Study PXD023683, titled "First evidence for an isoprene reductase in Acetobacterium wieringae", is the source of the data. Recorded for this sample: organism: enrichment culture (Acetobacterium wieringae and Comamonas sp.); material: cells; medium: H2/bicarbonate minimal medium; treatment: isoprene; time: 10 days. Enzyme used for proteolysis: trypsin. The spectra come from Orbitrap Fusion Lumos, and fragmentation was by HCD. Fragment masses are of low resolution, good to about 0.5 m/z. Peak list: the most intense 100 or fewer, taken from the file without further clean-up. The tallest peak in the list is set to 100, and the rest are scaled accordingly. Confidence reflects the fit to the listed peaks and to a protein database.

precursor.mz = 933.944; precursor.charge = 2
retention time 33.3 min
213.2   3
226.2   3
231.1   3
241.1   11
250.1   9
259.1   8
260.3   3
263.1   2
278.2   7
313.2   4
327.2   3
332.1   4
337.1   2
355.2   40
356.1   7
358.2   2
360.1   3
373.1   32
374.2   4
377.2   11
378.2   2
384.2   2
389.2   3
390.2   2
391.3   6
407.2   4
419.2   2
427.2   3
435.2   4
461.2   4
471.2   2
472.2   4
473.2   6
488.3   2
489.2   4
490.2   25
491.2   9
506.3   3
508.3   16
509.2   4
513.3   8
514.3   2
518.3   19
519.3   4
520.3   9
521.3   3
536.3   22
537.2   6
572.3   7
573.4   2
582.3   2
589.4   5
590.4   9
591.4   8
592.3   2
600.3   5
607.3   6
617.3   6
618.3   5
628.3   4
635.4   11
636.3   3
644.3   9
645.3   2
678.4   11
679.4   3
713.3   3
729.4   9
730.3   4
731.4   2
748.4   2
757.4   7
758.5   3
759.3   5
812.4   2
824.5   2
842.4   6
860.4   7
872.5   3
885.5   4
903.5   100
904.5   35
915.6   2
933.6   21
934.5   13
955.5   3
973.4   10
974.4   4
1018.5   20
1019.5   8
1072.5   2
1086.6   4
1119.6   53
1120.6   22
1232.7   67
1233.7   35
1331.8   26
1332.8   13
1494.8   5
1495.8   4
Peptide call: EENYVITDPQSAEMIK (confidence 0.99)
Calculated mass: 1865.8717 Da
Share of listed intensity explained: 65%
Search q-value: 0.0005
Residues the ladder does not order: P9-Q10, I15-K16
Annotated peaks: {"231.1": "a2", "241.1": "b2-H2O", "259.1": "b2", "260.3": "y2", "355.2": "b3-H2O", "373.1": "b3", "391.3": "y3", "508.3": "a4", "518.3": "b4-H2O", "520.3": "y4", "521.3": "y4 M+1", "536.3": "b4", "537.2": "b4 M+1", "591.4": "y5", "592.3": "y5 M+1", "607.3": "a5", "617.3": "b5-H2O", "635.4": "b5", "636.3": "b5 M+1", "678.4": "y6", "679.4": "y6 M+1", "748.4": "b6", "885.5": "y8-H2O", "903.5": "y8", "904.5": "y8 M+1", "1018.5": "y9", "1019.5": "y9 M+1", "1119.6": "y10", "1120.6": "y10 M+1", "1232.7": "y11", "1233.7": "y11 M+1", "1331.8": "y12", "1332.8": "y12 M+1", "1494.8": "y13", "1495.8": "y13 M+1"}